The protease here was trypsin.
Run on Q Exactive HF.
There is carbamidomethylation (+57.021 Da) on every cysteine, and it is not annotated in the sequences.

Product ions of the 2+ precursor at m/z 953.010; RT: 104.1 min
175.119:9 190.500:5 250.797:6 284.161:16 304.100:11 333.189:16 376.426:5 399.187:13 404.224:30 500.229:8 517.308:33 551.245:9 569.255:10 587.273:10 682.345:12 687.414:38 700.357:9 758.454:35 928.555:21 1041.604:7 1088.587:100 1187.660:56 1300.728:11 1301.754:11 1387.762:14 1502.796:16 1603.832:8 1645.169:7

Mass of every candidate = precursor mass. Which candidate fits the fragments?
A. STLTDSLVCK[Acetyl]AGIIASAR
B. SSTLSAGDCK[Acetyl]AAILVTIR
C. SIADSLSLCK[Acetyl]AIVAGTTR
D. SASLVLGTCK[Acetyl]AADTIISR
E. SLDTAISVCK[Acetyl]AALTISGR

Choice A (STLTDSLVCK[Acetyl]AGIIASAR).

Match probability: 99%
Peak identities:
1088.59: y10
1187.66: y11
687.41: y7
758.45: y8
517.31: y5
404.22: y4
928.56: y9
1502.80: y14
333.19: y3
284.16: b3-H2O
1387.76: y13
1300.73: y12
587.27: b6-H2O
175.12: y1
700.36: b7-H2O
1603.83: y15
500.23: b5-H2O